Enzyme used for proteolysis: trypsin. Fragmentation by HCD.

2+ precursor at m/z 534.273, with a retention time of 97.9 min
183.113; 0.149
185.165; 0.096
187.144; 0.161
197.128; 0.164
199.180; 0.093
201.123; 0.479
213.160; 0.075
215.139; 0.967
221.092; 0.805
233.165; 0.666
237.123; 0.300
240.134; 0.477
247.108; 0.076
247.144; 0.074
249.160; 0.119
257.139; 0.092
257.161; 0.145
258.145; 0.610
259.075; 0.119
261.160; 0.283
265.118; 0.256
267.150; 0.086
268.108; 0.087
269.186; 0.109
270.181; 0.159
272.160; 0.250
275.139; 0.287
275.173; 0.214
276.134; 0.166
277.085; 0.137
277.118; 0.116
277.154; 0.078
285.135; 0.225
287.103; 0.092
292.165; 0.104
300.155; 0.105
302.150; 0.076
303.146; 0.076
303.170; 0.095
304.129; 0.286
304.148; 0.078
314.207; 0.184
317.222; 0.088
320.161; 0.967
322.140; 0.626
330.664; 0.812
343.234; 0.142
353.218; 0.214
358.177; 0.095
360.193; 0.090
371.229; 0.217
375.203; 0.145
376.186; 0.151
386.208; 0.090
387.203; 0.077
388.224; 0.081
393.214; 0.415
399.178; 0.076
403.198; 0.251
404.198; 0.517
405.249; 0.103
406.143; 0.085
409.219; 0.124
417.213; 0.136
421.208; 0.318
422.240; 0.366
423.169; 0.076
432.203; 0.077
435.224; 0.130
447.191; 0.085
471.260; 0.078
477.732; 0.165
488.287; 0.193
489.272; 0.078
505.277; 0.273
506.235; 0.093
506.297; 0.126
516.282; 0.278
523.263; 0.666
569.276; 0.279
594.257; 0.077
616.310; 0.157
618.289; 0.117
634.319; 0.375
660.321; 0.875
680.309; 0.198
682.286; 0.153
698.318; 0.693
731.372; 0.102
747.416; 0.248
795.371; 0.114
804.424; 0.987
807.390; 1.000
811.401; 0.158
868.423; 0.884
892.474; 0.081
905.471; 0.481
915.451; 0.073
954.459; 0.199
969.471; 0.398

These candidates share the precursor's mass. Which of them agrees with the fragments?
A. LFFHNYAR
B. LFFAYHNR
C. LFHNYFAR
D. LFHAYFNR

It's A: LFFHNYAR. Ion types: b and y; matched: 9 for A, 7 for B, 5 for C and 6 for D.

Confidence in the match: 99%
Matched peaks: [(233.17, "a2"), (261.16, "b2"), (330.66, "y5 2+"), (399.18, "internal FHN"), (404.20, "y6 2+"), (409.22, "y3"), (432.20, "internal FFH"), (477.73, "y7 2+"), (506.24, "y4-NH3"), (523.26, "y4"), (660.32, "y5"), (807.39, "y6"), (954.46, "y7")]